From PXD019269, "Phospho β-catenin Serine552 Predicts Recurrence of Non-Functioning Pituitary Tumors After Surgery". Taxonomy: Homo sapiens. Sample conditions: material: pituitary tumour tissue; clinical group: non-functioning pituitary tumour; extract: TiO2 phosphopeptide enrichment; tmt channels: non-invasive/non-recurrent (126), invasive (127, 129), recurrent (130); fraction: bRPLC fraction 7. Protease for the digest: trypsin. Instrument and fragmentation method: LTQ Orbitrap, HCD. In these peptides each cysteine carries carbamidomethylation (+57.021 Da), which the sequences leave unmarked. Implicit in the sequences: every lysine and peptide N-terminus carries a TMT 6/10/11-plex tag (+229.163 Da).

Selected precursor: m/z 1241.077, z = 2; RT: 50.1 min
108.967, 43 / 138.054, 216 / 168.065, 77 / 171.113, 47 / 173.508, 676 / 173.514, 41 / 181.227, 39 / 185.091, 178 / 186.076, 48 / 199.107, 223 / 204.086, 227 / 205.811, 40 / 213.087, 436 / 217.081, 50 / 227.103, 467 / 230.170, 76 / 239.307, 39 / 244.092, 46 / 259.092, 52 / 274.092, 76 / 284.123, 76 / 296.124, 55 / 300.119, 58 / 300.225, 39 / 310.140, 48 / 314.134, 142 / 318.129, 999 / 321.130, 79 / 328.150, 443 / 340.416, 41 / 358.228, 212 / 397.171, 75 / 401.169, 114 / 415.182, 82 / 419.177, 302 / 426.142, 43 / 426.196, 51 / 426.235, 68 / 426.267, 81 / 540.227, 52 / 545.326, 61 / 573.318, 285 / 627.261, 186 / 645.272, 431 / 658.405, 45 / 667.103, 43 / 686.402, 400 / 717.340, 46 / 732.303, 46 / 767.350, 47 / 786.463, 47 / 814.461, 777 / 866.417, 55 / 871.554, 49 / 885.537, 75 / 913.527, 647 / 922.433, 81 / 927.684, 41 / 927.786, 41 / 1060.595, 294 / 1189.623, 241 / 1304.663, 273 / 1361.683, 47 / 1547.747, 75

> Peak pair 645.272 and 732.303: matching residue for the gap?
Peak-to-peak difference 87.031; matches serine (S), residue mass 87.032.

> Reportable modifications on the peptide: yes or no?
No modifications to list.

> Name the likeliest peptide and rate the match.
QSQIQVFEDGADTTSPETPDS
Certainty: near certain, 99%

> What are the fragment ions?
y3 = 318.129, b5 = 814.461, b6 = 913.527, internal-PE = 227.103, internal-PET = 328.150, internal-PD = 213.087, y6 = 645.272, b4 = 686.402, y4 = 419.177, b7 = 1060.595, b3 = 573.318, b9 = 1304.663, internal-TP = 199.107, b1 = 358.228, y6-18 = 627.261, internal-SP = 185.091, internal-SPE = 314.134, y4-18 = 401.169, internal-TSPE = 415.182, whole tag = 230.170, a6 = 885.537, b12 = 1547.747, a3 = 545.326, y3-18 = 300.119, internal-SPE-18 = 296.124, internal-PETPD = 540.227, internal-DT = 217.081, internal-PET-18 = 310.140, a5 = 786.463, internal-TP-28 = 171.113, b10 = 1361.683, internal-DGA = 244.092, y7 = 732.303, a4 = 658.405

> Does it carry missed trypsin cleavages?
No.

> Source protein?
Dynactin subunit 1 (DCTN1, Q14203), residues 91 to 111.